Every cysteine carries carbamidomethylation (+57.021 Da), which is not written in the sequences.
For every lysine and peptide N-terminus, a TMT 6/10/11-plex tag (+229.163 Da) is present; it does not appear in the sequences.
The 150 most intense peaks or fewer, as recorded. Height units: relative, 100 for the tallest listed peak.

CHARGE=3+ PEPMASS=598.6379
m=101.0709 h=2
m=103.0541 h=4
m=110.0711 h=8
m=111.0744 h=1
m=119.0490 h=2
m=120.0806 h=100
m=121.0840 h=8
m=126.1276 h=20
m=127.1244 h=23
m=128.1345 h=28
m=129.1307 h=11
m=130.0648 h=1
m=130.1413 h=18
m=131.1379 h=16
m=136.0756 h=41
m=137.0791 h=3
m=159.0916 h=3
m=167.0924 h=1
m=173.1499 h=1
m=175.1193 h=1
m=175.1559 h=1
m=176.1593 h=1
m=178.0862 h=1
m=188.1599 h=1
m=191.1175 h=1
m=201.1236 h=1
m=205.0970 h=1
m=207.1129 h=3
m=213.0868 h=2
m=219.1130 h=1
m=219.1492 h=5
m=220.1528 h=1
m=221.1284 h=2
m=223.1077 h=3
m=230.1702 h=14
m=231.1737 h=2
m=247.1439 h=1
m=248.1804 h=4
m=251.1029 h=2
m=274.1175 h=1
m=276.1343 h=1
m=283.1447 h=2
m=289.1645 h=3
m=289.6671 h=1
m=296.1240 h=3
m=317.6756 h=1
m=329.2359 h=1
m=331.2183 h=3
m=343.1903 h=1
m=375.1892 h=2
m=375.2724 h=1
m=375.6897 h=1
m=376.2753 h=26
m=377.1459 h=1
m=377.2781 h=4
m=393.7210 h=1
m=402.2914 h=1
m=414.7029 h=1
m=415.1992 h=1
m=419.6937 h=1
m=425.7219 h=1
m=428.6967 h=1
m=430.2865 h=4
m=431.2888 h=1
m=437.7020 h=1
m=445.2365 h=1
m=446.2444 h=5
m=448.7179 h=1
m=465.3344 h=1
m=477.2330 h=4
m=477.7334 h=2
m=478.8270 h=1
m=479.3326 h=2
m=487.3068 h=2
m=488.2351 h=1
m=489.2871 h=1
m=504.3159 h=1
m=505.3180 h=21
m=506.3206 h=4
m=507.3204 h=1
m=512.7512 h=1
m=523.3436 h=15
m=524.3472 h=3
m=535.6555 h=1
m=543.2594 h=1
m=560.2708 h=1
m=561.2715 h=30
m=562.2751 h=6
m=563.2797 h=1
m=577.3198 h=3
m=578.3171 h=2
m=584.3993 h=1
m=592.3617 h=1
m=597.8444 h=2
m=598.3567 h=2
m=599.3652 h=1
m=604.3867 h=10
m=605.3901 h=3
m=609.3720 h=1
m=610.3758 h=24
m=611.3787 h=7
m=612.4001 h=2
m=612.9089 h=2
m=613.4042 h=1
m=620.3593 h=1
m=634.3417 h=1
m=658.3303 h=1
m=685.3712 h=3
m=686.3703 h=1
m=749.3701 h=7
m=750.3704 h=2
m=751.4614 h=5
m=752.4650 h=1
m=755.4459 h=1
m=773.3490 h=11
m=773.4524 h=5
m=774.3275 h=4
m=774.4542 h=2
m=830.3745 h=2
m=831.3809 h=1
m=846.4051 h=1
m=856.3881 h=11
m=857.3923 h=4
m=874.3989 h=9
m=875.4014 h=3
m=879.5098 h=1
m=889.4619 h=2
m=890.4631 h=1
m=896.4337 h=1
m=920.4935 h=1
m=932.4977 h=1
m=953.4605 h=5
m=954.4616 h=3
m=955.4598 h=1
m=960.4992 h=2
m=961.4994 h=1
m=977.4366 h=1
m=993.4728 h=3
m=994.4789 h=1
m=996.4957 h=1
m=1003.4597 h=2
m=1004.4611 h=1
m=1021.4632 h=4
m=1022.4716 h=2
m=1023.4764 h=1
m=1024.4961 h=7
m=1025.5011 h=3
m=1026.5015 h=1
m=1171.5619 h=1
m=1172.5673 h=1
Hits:
  TDDPDTFYSFK (confident, 99%)
Chemical formula: C77[13C]8H122N14[15N]2O26
Calculated mass: 1792.8925 Da
Explained intensity: 68%
Cleavages seen: 10 of 10
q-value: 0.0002
Measured neutral mass: 1792.892 Da
Order taken from the database: none
Ions assigned: 120.0806 immonium F, 121.0840 immonium F+i, 126.1276 reporter ion, 127.1244 reporter ion, 128.1345 reporter ion, 129.1307 reporter ion, 130.1413 reporter ion, 131.1379 reporter ion, 136.0756 immonium Y, 137.0791 immonium Y+i, 213.0868 DP internal, 223.1077 YS-CO internal, 230.1702 intact tag, 231.1737 intact tag+i, 251.1029 YS internal, 331.2183 b(1), 376.2753 y(1), 377.2781 y(1)+i, 446.2444 b(2), 523.3436 y(2), 524.3472 y(2)+i, 543.2594 b(3)-H2O, 561.2715 b(3), 562.2751 b(3)+i, 563.2797 b(3)+2i, 592.3617 y(3)-H2O, 610.3758 y(3), 611.3787 y(3)+i, 658.3303 b(4), 773.3490 b(5), 846.4051 a(6), 856.3881 b(6)-H2O, 857.3923 b(6)-H2O+i, 874.3989 b(6), 875.4014 b(6)+i, 993.4728 a(7), 994.4789 a(7)+i, 1003.4597 b(7)-H2O, 1004.4611 b(7)-H2O+i, 1021.4632 b(7), 1022.4716 b(7)+i, 1023.4764 b(7)+2i

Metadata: Source species: Canis lupus. Peptides were generated by digestion with trypsin. MS used: Q Exactive.